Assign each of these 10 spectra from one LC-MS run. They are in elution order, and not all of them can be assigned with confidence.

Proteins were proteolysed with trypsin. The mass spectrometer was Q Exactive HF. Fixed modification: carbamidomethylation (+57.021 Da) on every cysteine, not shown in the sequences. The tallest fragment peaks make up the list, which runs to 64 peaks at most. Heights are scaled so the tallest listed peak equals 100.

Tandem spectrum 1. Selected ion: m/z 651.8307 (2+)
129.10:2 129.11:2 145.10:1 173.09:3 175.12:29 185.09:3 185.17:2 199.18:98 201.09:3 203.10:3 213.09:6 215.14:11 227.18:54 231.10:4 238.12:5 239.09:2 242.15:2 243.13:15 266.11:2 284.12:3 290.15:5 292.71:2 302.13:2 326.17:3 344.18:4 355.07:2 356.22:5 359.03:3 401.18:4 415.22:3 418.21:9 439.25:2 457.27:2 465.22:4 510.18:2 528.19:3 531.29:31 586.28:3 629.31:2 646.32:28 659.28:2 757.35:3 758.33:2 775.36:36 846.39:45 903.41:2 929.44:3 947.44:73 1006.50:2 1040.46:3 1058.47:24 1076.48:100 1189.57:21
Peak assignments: -
Best candidate: no peptide assigned

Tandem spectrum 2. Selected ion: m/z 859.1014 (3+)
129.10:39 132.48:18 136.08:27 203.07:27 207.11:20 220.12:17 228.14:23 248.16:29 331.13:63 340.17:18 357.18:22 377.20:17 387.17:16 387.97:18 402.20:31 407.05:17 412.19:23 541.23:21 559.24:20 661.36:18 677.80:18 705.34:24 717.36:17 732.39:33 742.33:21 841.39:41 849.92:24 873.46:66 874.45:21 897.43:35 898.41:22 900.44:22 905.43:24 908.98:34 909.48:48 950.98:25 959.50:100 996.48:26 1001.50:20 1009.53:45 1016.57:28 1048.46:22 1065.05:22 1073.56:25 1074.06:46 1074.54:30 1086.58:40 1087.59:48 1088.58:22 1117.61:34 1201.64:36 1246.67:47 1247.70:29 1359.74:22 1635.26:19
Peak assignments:
- 129.10: y_1-H2O
- 203.07: b_2
- 228.14: internal AGV
- 248.16: y_2
- 331.13: b_4
- 357.18: internal NLE
- 377.20: y_3
- 412.19: b_5-H2O
- 541.23: b_6-H2O
- 559.24: b_6
- 661.36: y_6
- 732.39: y_7
- 900.44: y_19-H2O^2+
- 909.48: y_19^2+
- 1016.57: y_10
- 1117.61: y_11
- 1246.67: y_12
- 1359.74: y_13
Best candidate: SDAGVEVVAGGSN(+0.98)AIETGKVAGNLETK picked at isotope +1
Posterior probability: 0.65
Not ruled out: SDAGVEVVAGGSNAIETGKVAGNLETK picked at isotope +2 (confidence 0.25)
The 1 Da shift has two readings: isotope or deamidation.

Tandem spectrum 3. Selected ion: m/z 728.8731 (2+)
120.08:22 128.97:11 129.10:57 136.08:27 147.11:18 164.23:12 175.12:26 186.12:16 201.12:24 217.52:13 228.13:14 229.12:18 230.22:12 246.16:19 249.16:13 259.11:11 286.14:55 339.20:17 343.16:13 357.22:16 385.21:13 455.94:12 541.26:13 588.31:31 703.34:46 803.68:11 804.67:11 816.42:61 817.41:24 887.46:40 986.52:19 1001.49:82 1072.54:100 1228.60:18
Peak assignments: -
Best candidate: unidentified

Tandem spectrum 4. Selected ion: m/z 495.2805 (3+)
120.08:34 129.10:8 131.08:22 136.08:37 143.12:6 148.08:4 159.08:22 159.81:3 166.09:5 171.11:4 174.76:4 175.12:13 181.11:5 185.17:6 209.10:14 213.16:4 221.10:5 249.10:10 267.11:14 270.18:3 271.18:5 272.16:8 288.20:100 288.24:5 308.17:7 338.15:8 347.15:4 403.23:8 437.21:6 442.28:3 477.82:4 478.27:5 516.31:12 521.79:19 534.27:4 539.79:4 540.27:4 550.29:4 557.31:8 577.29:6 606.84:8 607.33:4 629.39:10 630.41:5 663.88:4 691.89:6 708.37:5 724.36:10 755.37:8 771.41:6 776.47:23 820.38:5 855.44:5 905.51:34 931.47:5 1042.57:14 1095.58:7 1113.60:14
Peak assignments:
- 120.08: imm(F)
- 131.08: a_2
- 143.12: internal GL-CO
- 159.08: b_2
- 171.11: internal GL
- 175.12: y_1
- 181.11: internal AH-CO
- 185.17: internal LV-CO
- 209.10: internal AH
- 213.16: internal LV
- 249.10: internal HE-H2O
- 267.11: internal HE
- 270.18: internal GLV
- 272.16: b_3
- 308.17: internal VAH
- 338.15: internal AHE
- 403.23: y_3
- 437.21: internal VAHE
- 516.31: y_4
- 521.79: y_8^2+
- 557.31: y_9^2+
- 606.84: y_10^2+
- 629.39: y_5
- 691.89: y_12^2+
- 708.37: b_7
- 776.47: y_6
- 855.44: b_8
- 905.51: y_7
- 1042.57: y_8
- 1113.60: y_9
Best candidate: TGLVAHEFILD(+14.02)VR
Posterior probability: 0.35
Not ruled out: TGLVAHEFILDVR(+14.02) (confidence 0.25)
Positional isomers that this scan does not fully resolve.

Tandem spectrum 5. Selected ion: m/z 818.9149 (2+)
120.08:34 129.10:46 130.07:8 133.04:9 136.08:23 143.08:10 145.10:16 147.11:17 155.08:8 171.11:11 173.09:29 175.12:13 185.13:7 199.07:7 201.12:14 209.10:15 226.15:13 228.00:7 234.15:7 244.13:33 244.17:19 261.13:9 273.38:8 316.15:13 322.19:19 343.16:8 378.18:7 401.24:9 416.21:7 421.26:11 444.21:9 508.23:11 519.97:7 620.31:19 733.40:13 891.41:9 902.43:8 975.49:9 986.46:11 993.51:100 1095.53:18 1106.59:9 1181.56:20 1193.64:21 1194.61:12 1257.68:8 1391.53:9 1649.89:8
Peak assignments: -
Best candidate: no confident match

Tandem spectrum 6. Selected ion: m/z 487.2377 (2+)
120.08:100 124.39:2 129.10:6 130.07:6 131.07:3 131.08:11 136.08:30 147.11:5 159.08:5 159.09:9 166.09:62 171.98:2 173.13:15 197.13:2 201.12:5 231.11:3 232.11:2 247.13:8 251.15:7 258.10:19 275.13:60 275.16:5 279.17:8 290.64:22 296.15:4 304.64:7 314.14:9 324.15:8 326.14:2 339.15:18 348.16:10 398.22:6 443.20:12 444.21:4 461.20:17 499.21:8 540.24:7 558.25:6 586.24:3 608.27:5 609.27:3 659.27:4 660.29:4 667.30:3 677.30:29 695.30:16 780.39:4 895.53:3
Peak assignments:
- 120.08: imm(F)
- 159.09: imm(W)
- 166.09: y_1
- 173.13: internal SL-CO
- 201.12: internal SL
- 247.13: a_2
- 275.13: b_2
- 279.17: y_2
- 296.15: internal HW-CO
- 304.64: b_4^2+
- 324.15: internal HW
- 339.15: b_5-H2O^2+
- 348.16: b_5^2+
- 443.20: b_3-H2O
- 461.20: b_3
- 558.25: internal HWFS
- 608.27: b_4
- 677.30: b_5-H2O
- 695.30: b_5
Best candidate: HHWFSLF
Posterior probability: 0.95
Calculated mass: 972.4606 Da
Intensity explained: 68%
Cleavage: one end was not made by the enzyme

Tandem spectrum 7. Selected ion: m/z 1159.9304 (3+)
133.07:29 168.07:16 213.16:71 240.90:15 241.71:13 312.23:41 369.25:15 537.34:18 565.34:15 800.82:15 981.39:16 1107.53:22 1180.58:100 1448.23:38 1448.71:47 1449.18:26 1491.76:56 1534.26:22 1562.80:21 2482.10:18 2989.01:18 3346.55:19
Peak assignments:
- 213.16: b_2
- 312.23: b_3
- 369.25: internal LVVG
- 537.34: internal PTIPK
- 565.34: b_6-NH3
- 1107.53: y_19^2+
- 1180.58: y_10
- 1491.76: y_13
- 1562.80: y_14
Best candidate: VLVVGNPANTNALICSQYAPTIPKENFSAMTR picked at isotope +1
Posterior probability: 0.60

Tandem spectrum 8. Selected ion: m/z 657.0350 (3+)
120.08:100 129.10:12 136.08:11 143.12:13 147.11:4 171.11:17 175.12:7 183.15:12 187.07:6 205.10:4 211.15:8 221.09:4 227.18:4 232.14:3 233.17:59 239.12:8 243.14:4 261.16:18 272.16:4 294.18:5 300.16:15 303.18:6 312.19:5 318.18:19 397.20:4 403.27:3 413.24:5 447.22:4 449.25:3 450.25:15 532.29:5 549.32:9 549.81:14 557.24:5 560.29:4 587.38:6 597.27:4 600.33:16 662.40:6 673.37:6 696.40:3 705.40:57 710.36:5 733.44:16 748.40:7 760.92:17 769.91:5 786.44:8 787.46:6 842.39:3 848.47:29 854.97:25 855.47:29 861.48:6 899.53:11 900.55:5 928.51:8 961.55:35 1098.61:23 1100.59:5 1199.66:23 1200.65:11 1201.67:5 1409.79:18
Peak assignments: -
Best candidate: unknown

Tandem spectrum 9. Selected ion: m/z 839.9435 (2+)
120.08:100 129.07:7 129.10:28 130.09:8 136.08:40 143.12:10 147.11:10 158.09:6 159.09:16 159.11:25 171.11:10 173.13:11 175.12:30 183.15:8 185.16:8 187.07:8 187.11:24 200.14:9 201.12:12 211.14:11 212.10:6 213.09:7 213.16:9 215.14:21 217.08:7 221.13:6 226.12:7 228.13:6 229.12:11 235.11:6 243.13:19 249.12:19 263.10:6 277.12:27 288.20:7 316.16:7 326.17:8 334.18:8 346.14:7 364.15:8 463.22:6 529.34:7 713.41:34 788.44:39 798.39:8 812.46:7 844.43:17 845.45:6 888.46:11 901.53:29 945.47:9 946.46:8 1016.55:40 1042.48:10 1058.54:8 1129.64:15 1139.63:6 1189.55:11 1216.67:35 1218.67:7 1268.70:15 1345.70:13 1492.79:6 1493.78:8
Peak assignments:
- 120.08: imm(F)
- 143.12: internal IG-CO
- 158.09: y_1-NH3
- 159.09: imm(W)
- 159.11: a_2
- 171.11: internal IG
- 173.13: internal SL-CO
- 175.12: y_1
- 187.11: b_2
- 201.12: internal SL
- 217.08: internal ES
- 229.12: internal LD
- 249.12: internal FE-CO
- 277.12: internal FE
- 288.20: y_2
- 334.18: b_3
- 346.14: internal FES-H2O
- 364.15: internal FES
- 463.22: b_4
- 529.34: y_4
- 788.44: y_6
- 901.53: y_7
- 1016.55: y_8
- 1129.64: y_9
- 1216.67: y_10
- 1345.70: y_11
- 1492.79: y_12
- 1493.78: y_12 iso1
Best candidate: SVFESLDIGW(+15.99)QLLR
Posterior probability: 0.70

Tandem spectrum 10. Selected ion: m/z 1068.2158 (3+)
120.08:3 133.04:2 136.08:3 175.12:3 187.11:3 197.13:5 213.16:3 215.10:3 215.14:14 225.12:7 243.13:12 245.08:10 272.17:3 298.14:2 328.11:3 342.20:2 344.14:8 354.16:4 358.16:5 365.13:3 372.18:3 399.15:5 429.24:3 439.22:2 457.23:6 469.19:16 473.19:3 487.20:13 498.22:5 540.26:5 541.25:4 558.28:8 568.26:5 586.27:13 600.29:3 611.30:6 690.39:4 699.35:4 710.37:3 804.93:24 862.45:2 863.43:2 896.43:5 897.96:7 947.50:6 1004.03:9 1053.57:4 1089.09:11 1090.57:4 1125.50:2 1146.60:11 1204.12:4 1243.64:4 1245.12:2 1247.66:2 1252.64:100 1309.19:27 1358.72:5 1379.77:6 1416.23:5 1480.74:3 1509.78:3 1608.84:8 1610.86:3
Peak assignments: -
Best candidate: not identified